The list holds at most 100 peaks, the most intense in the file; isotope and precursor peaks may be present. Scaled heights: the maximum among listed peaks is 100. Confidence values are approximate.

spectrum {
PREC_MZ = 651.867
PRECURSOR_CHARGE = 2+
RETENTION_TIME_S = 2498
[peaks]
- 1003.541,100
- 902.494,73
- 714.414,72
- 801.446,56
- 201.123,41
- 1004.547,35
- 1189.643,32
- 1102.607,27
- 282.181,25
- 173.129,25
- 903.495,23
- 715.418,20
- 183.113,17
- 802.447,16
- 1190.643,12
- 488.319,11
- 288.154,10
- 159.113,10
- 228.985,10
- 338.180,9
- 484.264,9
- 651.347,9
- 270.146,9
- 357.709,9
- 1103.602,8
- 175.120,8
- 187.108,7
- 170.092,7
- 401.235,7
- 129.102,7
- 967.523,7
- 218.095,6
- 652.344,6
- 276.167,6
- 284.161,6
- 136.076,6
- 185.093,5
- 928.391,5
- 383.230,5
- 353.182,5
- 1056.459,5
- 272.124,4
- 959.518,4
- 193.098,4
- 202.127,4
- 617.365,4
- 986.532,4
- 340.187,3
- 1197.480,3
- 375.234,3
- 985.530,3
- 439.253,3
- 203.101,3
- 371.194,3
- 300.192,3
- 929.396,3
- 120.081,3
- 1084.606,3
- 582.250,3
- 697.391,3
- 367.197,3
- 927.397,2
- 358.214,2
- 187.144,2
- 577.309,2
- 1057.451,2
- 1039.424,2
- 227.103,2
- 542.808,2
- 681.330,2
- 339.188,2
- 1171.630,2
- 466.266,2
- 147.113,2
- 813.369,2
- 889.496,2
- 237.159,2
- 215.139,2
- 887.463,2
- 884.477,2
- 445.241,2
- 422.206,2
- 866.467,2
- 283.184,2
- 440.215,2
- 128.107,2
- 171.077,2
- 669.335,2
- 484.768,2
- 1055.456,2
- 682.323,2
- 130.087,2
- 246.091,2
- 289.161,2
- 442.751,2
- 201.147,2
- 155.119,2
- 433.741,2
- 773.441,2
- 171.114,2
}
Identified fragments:
175.120 → y1
276.167 → y2
375.234 → y3
488.319 → y4
617.365 → y5
714.414 → y6
357.709 → y6^2+
801.446 → y7
902.494 → y8
1003.541 → y9
1102.607 → y10
1189.643 → y11
201.123 → b2
300.192 → b3
401.235 → b4
697.391 → y6-NH3
884.477 → y8-H2O
985.530 → y9-H2O
1084.606 → y10-H2O
542.808 → y10-H2O^2+
1171.630 → y11-H2O
183.113 → b2-H2O
282.181 → b3-H2O
383.230 → b4-H2O
173.129 → a2
159.113 → int SV-CO
185.093 → int SP
187.108 → int SV
203.101 → int TT
227.103 → int PE
270.146 → int SVT-H2O
288.154 → int SVT
340.187 → int PEL
439.253 → int PELV
202.127 → b2 isotope
283.184 → b3-H2O isotope
289.161 → int SVT isotope
358.214 → y6^2+ isotope
715.418 → y6 isotope
802.447 → y7 isotope
903.495 → y8 isotope
986.532 → y9-H2O isotope
1004.547 → y9 isotope
1103.602 → y10 isotope
1190.643 → y11 isotope
First choice: ISVTTSPELVTR - 99%
PTMs: none | Formula: C56H99N15O20 | Matched intensity: 79% | Bond coverage: 11 of 11 | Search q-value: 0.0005

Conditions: Recorded for this sample: organism: Metallosphaera javensis and Candidatus Micrarchaeota ARM-1; material: whole cells; treatment: co-culture with symbiont ARM-1. Proteins were proteolysed with trypsin. Acquired on Orbitrap Exploris 480 with HCD.